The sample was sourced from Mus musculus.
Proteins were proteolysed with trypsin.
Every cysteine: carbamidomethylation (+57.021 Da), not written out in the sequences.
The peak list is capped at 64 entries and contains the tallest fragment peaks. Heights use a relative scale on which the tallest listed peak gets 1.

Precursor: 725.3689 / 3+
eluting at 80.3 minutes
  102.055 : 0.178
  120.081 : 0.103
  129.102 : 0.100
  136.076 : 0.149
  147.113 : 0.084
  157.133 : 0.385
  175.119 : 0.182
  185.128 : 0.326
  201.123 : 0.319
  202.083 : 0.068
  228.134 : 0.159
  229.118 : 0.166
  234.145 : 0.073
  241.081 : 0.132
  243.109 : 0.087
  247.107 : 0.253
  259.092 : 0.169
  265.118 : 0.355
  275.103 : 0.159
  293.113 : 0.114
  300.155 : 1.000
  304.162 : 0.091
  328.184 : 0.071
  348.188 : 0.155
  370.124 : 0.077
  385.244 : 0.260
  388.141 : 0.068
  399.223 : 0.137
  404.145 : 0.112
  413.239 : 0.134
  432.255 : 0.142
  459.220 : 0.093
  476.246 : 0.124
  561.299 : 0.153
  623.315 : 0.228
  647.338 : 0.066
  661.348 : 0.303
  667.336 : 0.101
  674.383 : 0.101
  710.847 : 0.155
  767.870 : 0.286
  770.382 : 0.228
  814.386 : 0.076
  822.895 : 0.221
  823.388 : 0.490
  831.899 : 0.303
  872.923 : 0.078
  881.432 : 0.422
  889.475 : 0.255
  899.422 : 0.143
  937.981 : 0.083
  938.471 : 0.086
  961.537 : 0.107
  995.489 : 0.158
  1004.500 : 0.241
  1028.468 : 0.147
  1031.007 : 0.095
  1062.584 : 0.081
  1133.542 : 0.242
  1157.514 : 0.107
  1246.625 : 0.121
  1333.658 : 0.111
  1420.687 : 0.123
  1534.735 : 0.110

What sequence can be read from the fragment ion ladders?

Precursor m/z = 725.3689, charge = 3+, neutral mass = 2173.085 Da.

Here is the y series, read from the C-terminus and starting from water plus a proton (19.018):
y1 175.119: +156.101 = R
y2 304.162: +129.043 = E
y3 432.255: +128.093 = K
y4 561.299: +129.044 = E
y5 674.383: +113.084 = L/I
y7 889.475: +215.092 = a gap that may be N + T, or Q + S (this step gives no order)
y8 1004.500: +115.025 = D
y9 1133.542: +129.042 = E
y10 1246.625: +113.083 = L/I
y11 1333.658: +87.033 = S
y12 1420.687: +87.029 = S
y13 1534.735: +114.048 = N
Between the last y ion and the whole peptide (MH+): 639.36 = residues not identified by this step

We read the b series from the N-terminus, starting from a proton (1.007):
b2 185.128: +184.121 = a gap that may be A + L/I (this step gives no order)
b3 300.155: +115.027 = D
b4 413.239: +113.084 = L/I

b 413.239 plus y 1534.735 differs from the neutral mass plus two protons by 227.13 = a gap that may be A + R, or L/I + N, or Q + V (this step gives no order)

That gives <gap 184.121>DL<gap 227.13>NSSLED<gap 215.092>LEKER; these steps do not settle the rest. Mass does not tell L from I, so L stands for either.

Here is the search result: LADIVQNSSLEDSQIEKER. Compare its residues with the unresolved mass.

184.121 = LA (calculated 184.121)
227.13 = VQ (calculated 227.127)
215.092 = SQ (calculated 215.091)
The whole peptide comes to 2173.086 Da, against 2173.085 measured.

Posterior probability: 0.99
Assigned peaks:
b3	300.155
y14-NH3 2+	823.388
y15 2+	881.432
a2	157.133
b2	185.128
internal SL	201.123
y14 2+	831.899
y13 2+	767.870
a4	385.244
y7	889.475
y9	1133.542
y8	1004.500
y14-H2O 2+	822.895
y1	175.119
E immonium	102.055
internal DI	229.118
internal VQ	228.134
y17 2+	995.489
y12 2+	710.847
y4	561.299
y3	432.255
internal ADIV	399.223
b4	413.239
y12	1420.687
y10	1246.625
y11	1333.658
y13	1534.735
y11 2+	667.336
y5	674.383
y18 2+	1031.007
y2	304.162
internal QN	243.109
y16 2+	937.981
y15-NH3 2+	872.923
internal DIV	328.184
internal NS	202.083